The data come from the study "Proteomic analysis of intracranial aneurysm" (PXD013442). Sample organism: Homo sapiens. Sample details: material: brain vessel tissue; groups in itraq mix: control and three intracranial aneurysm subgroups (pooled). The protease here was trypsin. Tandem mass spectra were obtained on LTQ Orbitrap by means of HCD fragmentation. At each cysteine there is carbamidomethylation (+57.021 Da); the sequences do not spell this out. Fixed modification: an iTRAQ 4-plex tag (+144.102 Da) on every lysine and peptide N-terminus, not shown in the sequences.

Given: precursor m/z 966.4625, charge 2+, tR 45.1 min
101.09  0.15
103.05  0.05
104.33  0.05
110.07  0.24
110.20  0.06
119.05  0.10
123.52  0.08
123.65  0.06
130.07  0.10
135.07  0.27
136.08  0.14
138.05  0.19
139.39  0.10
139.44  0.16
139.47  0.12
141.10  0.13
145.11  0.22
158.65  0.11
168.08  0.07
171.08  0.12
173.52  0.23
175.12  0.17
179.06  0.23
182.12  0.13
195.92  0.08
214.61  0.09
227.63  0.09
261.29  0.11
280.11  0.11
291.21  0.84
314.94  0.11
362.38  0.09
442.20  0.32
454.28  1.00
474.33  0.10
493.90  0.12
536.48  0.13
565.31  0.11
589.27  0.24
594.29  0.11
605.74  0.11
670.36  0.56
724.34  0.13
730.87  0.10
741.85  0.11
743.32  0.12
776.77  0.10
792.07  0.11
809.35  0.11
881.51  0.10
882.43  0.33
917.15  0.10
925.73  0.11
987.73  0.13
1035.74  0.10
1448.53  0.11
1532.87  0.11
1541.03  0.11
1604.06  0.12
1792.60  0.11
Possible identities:
* HCFYGLQPDSEYK (99%)
Mods: only the fixed ones | Precursor mass error: -1.2 ppm | Intensity explained: 42% | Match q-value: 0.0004 | Protein: Collagen alpha-1(XIV) chain (COL14A1, Q05707)
Peak identities: y2 (454.28), y1 (291.21), y4 (670.36), y6 (882.43), b2 (442.20), b3 (589.27), immonium H (110.07), tag ion (145.11), immonium Y (136.08), y3-H2O (565.31), b5 (809.35)